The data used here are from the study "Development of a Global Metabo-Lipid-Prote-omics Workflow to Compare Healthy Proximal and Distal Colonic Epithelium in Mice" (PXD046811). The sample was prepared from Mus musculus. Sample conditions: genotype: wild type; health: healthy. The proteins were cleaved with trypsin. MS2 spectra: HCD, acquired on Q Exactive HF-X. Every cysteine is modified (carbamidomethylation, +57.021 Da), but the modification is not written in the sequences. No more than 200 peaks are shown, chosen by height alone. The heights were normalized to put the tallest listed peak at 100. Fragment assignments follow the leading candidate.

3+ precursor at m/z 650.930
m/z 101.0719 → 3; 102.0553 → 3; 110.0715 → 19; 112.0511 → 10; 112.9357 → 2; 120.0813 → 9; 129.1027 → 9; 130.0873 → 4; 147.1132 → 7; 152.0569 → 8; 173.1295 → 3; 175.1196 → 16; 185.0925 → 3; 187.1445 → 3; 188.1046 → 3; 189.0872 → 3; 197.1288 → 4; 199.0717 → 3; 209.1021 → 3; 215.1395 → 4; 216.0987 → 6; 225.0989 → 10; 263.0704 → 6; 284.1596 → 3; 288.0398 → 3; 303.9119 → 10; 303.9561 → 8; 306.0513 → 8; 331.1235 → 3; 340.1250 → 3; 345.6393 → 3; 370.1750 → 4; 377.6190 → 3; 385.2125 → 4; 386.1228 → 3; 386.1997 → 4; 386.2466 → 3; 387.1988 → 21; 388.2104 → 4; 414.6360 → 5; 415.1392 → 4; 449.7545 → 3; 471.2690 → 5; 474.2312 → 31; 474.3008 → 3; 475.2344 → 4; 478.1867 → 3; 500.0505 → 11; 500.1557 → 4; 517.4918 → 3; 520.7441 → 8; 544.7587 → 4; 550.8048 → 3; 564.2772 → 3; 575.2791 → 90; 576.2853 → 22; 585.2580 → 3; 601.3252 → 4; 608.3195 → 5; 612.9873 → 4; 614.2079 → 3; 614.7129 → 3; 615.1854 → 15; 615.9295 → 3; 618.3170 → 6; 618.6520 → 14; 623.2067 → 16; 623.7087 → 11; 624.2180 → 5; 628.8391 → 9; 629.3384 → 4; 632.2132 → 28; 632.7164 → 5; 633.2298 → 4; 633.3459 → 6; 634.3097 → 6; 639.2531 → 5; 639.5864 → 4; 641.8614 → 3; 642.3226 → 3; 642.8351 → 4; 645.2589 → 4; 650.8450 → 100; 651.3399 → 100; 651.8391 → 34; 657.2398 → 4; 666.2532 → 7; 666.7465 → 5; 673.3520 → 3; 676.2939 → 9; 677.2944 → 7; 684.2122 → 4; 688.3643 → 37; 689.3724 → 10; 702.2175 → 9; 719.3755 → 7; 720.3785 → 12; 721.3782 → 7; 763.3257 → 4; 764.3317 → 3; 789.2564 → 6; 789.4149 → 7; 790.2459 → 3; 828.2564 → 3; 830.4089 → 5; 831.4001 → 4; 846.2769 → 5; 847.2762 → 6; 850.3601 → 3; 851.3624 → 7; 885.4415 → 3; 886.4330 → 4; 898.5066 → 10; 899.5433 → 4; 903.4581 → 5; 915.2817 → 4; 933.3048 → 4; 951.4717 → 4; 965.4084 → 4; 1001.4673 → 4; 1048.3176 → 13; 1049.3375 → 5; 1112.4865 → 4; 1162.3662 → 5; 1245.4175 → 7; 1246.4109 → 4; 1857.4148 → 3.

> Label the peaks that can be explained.
175.12: y1; 387.20: y3; 474.23: y4; 575.28: y5; 688.36: y6; 789.41: y7; 903.46: y8; 225.10: b2; 340.13: b3; 500.16: b4; 615.19: b5; 702.22: b6; 789.26: b7; 846.28: b8; 933.30: b9; 1048.32: b10; 1162.37: b11; 632.21: b12++; 370.18: y3-NH3; 386.20: y7-H2O++; 885.44: y8-H2O; 886.43: y8-NH3; 1001.47: y9-NH3; 684.21: b6-H2O; 386.12: b7-H2O++; 828.26: b8-H2O; 414.64: b8-H2O++; 915.28: b9-H2O; 1245.42: b12-H2O; 623.21: b12-H2O++; 645.26: parent-NH3+++; 185.09: internal-SP; 187.14: internal-TL-CO; 188.10: internal-NT-CO; 189.09: internal-TS; 197.13: internal-TL-H2O; 215.14: internal-TL; 216.10: internal-NT; 331.12: internal-DNT; 110.07: H immonium; 415.14: b8-H2O++ M+1; 475.23: y4 M+1; 576.29: y5 M+1; 623.71: b12-H2O++ M+1; 632.72: b12++ M+1; 689.37: y6 M+1; 1246.41: b12-H2O M+1

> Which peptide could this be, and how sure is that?
- HSDCDSSGSDNTLTSPDR, probability 0.99